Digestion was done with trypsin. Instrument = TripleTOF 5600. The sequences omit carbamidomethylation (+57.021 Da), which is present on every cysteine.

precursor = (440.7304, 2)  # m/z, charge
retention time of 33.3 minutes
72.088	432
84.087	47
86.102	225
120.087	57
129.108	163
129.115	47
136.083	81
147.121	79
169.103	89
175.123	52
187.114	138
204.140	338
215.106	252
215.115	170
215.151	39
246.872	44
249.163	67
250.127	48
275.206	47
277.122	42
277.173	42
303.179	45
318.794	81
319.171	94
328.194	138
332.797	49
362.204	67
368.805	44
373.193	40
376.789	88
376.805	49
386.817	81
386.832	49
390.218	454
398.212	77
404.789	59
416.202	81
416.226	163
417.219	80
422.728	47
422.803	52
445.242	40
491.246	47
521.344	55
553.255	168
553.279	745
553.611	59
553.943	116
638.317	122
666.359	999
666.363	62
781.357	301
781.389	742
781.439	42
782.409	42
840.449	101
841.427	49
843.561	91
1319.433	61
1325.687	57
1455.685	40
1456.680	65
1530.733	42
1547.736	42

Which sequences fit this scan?
VDLYSQR [firm, 99%]

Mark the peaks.
mz,ion
129.115,Imm-R
175.123,y_1
187.114,a_2
215.106,b_2
303.179,y_2
328.194,b_3
373.193,y_3-NH3
390.218,y_3
491.246,b_4
553.279,y_4
666.359,y_5
781.389,y_6

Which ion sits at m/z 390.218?
That's y_3 at m/z 390.218, in other words the last 3 residues (SQR), charge 1+.

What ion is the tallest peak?
mz=666.359; ion=y_5; description=the last 5 residues (LYSQR), charge 1+

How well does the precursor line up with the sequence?
From the calculated m/z, 440.7298, an error of +1.4 ppm follows.